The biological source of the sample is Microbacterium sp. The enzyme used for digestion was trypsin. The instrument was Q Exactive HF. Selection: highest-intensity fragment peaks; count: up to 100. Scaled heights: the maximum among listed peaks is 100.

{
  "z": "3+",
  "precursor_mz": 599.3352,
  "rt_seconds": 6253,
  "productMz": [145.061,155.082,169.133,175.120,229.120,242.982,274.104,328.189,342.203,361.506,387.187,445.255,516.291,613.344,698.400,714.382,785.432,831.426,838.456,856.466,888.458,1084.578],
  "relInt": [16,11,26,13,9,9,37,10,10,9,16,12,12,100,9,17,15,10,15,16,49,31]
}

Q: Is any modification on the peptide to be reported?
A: No modification to report.

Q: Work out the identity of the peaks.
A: y1 at 175.120, y4 at 445.255, y5 at 516.291, y6 at 613.344, y8 at 785.432, y9 at 856.466, b2 at 145.061, b3 at 274.104, b4 at 387.187, y9-18 at 838.456, int. DI at 229.120, int. LVD at 328.189, int. ELV at 342.203

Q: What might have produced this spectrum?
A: SGELVDILIAATPAAAQR, almost certain, 99%

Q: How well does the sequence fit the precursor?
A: The m/z calculates to 599.3353, so the error is -0.1 ppm.

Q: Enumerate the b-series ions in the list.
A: b2, b3 and b4.

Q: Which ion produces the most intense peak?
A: At m/z 613.344 the ion is y6, which denotes the last 6 residues (PAAAQR), charge 1+.